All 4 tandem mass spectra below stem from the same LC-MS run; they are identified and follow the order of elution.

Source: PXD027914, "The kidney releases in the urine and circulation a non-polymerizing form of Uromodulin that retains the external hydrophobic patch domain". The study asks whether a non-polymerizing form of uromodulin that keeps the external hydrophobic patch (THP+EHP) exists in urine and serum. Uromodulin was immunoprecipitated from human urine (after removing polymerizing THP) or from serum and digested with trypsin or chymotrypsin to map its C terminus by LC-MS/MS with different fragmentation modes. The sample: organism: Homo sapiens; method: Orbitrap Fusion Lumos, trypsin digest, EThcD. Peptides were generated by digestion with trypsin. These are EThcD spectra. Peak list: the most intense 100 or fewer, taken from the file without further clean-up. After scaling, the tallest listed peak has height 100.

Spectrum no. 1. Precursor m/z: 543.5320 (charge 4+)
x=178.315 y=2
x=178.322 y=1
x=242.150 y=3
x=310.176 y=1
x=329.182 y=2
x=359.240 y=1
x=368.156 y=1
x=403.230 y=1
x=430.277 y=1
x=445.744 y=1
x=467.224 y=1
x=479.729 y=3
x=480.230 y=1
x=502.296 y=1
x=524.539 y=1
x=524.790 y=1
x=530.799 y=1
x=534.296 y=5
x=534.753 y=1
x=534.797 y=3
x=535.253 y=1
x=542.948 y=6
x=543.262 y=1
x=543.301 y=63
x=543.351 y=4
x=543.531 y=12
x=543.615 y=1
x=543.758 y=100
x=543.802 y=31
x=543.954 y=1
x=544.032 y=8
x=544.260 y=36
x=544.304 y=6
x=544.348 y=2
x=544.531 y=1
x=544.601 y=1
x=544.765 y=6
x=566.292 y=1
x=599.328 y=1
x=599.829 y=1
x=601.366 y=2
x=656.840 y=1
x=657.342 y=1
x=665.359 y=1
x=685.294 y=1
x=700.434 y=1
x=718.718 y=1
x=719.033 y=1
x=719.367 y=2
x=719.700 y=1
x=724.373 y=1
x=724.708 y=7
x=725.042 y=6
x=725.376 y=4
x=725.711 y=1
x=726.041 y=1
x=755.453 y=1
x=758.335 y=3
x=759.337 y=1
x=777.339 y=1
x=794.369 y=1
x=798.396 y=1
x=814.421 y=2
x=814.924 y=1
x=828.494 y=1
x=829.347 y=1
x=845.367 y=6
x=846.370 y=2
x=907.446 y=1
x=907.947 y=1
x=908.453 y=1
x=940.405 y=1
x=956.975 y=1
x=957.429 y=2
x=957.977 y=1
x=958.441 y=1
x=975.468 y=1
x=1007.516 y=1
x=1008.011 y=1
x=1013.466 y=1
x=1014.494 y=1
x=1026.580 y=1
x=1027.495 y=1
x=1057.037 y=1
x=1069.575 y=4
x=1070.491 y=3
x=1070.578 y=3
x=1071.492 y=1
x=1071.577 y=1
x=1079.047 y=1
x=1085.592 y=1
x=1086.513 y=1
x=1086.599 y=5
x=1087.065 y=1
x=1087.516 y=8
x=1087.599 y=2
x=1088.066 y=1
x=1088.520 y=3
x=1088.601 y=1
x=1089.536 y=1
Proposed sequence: KNVAEPPHLGHDEGAMLTVR
How sure: fairly high, 90%
Next best: none close
Mods: none | Monoisotopic mass: 2170.0953 Da | Backbone bonds with an ion: 10 of 19 | Residues whose order the peaks leave open: K1-N2, E5-H8, L9-G10, E13-L17
Ion assignments:
543.531,parent^4
724.373,parent^3
599.328,c11^2
907.947,c17^2 M+1
1008.011,c19^2 M+1
656.840,c12^2
430.277,c4
907.446,c17^2
657.342,c12^2 M+1
957.977,c18^2
975.468,z9
1007.516,c19^2
599.829,c11^2 M+1
956.975,z18^2
530.799,c10^2
908.453,c17^2 M+2
445.744,c8^2
359.240,c3
Probably co-isolated: GAISGEFDYK (2+, m/z 543.76): b3 242.150, y2 310.176, b4 329.182, y6 758.335, b8 777.339, y7 845.367, b9 940.405

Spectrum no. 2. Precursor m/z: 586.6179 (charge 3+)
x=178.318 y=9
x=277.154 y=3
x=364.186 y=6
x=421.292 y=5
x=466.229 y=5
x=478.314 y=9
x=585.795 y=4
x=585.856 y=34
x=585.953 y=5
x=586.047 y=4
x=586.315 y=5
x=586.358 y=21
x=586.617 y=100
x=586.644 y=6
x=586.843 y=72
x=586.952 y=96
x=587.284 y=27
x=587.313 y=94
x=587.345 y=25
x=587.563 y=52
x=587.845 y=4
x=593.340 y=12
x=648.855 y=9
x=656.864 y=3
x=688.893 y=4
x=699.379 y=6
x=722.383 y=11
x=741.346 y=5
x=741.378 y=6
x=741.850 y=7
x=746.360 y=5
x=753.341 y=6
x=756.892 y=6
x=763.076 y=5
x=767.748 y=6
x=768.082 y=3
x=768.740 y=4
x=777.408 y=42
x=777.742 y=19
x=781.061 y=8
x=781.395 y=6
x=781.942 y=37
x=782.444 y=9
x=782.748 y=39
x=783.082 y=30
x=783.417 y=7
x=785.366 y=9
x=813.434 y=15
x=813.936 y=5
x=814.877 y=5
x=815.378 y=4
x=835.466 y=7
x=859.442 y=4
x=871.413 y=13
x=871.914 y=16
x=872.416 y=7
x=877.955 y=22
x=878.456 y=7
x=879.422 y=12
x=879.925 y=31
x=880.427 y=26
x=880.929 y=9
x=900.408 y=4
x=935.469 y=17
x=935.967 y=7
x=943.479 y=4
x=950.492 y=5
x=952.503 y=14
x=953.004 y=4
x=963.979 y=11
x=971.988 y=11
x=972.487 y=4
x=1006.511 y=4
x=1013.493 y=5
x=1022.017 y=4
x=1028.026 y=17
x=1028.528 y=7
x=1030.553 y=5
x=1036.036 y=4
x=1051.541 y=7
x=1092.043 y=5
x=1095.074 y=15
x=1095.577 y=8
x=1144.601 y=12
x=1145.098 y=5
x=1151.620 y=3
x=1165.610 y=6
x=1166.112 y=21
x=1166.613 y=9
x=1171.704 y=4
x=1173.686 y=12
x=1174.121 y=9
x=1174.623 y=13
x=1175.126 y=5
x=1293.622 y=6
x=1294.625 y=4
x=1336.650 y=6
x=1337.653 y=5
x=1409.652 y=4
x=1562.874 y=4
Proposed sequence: LYGDSAEFLSVHEYK
How sure: fairly high, 90%
Next best: none close
Mods: none | Monoisotopic mass: 1756.8308 Da | Backbone bonds with an ion: 7 of 14 | Residues whose order the peaks leave open: L1-Y2, G3-D4, S5-E7, S10-H12, E13-Y14
Ion assignments:
586.617,parent^3
586.952,parent^3 M+1
587.284,parent^3 M+2
879.422,parent^2
741.850,y13^2 M+1
753.341,c7
1336.650,c12
1293.622,z11
741.346,y13^2
1013.493,c9
466.229,c4
814.877,c14^2
1337.653,c12 M+1
746.360,z6
815.378,c14^2 M+1
1006.511,z8
900.408,c8
1294.625,z11+H
1409.652,z12+H
277.154,b2

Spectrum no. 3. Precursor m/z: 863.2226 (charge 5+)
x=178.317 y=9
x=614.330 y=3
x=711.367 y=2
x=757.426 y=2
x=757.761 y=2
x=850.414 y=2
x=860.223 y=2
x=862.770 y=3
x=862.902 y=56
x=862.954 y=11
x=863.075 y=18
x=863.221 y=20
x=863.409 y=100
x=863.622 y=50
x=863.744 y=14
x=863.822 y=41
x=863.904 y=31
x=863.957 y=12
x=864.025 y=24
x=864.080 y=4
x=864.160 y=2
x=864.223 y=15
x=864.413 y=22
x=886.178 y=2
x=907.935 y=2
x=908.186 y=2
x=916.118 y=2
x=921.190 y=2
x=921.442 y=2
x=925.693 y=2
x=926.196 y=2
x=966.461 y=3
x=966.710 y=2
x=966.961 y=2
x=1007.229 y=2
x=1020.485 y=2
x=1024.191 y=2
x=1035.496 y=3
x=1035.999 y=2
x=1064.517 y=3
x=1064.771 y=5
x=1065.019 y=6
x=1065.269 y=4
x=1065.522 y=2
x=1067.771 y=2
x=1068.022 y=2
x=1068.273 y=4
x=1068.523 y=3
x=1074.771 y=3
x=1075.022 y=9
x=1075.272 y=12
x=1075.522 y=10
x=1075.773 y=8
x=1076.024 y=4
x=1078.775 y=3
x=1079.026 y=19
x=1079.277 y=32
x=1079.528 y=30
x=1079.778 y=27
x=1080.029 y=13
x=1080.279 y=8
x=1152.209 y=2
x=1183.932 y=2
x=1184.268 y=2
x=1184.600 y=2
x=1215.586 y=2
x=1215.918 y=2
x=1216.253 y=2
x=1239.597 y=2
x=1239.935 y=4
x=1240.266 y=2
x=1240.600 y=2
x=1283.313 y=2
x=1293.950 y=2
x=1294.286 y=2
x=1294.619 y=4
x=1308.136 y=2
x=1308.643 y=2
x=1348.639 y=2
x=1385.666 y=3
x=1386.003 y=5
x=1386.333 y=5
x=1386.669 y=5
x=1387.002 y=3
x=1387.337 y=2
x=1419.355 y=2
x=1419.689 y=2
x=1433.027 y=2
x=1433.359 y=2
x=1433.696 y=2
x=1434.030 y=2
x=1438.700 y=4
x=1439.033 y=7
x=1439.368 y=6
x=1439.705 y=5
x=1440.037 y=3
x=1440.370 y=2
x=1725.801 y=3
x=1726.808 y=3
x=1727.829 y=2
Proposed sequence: AM[Oxidation]TSDPENRVPHLAFQPDSLSAHPILPIEAC[Carbamidomethyl]ESAYYLR
How sure: fairly high, 90%
Next best: none close
Mods: oxidation on M2 and carbamidomethylation on C31 | Monoisotopic mass: 4311.0729 Da | Backbone bonds with an ion: 5 of 37 | Residues whose order the peaks leave open: A1-F15, Q16-D18, S19-S33, Y35-L37
Ion assignments:
863.221,parent^5
1386.669,c37^3 M+3
1386.333,c37^3 M+2
1386.003,c37^3 M+1
1078.775,parent^4
1385.666,c37^3
614.330,y4
1215.586,c33^3
1215.918,c33^3 M+1
850.414,c15^2
1216.253,c33^3 M+2
1020.485,c18^2

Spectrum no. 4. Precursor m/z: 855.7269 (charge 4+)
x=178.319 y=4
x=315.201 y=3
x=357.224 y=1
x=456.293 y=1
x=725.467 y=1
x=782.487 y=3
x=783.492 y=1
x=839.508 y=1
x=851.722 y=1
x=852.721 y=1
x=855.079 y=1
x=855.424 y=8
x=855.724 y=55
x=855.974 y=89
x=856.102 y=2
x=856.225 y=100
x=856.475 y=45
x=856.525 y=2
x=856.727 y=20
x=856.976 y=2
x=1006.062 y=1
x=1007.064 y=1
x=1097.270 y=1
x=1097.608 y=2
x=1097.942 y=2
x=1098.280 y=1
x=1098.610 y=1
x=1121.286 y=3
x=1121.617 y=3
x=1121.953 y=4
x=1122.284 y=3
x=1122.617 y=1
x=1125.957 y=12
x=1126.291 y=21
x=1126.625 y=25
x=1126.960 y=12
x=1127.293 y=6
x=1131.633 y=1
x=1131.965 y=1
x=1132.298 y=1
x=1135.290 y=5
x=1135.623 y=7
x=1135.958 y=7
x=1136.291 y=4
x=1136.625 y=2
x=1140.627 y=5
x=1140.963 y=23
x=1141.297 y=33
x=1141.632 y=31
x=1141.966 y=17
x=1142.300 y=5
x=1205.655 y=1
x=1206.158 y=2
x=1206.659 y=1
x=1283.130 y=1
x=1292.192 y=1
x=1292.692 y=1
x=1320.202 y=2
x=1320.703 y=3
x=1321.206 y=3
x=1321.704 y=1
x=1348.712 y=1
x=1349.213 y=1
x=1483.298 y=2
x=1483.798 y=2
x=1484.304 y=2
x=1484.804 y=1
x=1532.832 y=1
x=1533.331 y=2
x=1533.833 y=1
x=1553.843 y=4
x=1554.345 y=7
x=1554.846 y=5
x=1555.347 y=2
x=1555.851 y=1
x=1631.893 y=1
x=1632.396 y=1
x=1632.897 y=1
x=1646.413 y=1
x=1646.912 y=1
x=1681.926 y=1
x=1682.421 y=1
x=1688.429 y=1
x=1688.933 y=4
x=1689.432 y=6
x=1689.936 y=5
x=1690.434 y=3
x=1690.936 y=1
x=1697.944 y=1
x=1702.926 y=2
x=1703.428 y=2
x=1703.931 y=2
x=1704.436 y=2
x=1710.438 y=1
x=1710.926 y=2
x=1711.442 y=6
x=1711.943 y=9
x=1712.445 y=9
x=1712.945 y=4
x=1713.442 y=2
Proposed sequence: NKPVAVVGGGNTAVEEALYLANIASTVTLVHRR
How sure: high, 99%
Next best: none close
Mods: none | Monoisotopic mass: 3418.8685 Da | Backbone bonds with an ion: 10 of 32 | Residues whose order the peaks leave open: K2-P3, A5-V7, G10-E15, E16-V27, T28-H31
Ion assignments:
856.225,parent^4 M+2
855.974,parent^4 M+1
855.724,parent^4
856.475,parent^4 M+3
1711.943,parent^2 M+3
1554.345,c31^2 M+1
1711.442,parent^2 M+2
1140.627,parent^3
1554.846,c31^2 M+2
1553.843,c31^2
315.201,z2
1320.703,b27^2 M+1
1321.206,b27^2 M+2
782.487,c8
1483.798,z29^2 M+1
1555.347,c31^2 M+3
1483.298,z29^2
1097.608,z32^3 M+1
1710.926,parent^2 M+1
1320.202,b27^2
1206.158,y22-NH3^2 M+1
1097.942,z32^3 M+2
1533.331,z30^2 M+1
1484.304,z29^2 M+2
1206.659,y22-NH3^2 M+2
1632.897,c32^2 M+2
1632.396,c32^2 M+1
1484.804,z29^2 M+3
456.293,c4
1205.655,y22-NH3^2
1349.213,z26^2 M+1
1533.833,z30^2 M+2
725.467,c7
1348.712,z26^2
1321.704,b27^2 M+3
783.492,c8 M+1
1710.438,parent^2
1006.062,z18^2
1631.893,c32^2
1532.832,z30^2
839.508,c9
1097.270,z32^3
357.224,c3
1098.280,z32^3 M+3